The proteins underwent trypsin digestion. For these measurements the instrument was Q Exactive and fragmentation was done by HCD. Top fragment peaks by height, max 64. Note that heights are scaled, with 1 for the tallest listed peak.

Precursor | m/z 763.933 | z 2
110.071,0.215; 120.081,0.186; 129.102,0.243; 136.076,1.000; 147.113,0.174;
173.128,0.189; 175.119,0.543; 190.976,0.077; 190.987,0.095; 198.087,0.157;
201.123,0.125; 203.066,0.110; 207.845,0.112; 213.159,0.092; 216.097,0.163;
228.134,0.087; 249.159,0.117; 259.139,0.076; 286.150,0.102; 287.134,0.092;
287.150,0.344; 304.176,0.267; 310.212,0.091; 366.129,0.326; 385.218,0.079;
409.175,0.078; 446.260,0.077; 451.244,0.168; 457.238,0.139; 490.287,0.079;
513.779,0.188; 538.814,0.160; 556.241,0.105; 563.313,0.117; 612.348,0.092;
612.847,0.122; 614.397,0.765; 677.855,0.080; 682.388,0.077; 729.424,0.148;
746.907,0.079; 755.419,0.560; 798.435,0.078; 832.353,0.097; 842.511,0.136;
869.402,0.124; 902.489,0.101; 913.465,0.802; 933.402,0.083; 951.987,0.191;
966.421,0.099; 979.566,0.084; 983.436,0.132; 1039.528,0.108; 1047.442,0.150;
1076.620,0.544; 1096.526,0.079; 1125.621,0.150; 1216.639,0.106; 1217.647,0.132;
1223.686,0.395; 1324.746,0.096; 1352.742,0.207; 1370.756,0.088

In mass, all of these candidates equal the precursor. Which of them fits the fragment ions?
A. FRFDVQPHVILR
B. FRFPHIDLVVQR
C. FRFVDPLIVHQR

B, namely FRFPHIDLVVQR.

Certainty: very high
Peak identities: 110.071: immonium H, 120.081: immonium F, 175.119: y1, 213.159: internal LV, 228.134: internal VQ, 286.150: y2-NH3, 287.150: b2-NH3, 304.176: b2, 385.218: y3-NH3, 451.244: b3, 457.238: b7++, 490.287: y8++, 513.779: b8++, 538.814: y9++, 563.313: b9++, 612.348: y10++, 612.847: b10++, 614.397: y5, 729.424: y6, 755.419: p-NH3++, 798.435: b6, 842.511: y7, 913.465: b7, 979.566: y8, 1076.620: y9, 1125.621: b9, 1223.686: y10, 1324.746: a11, 1352.742: b11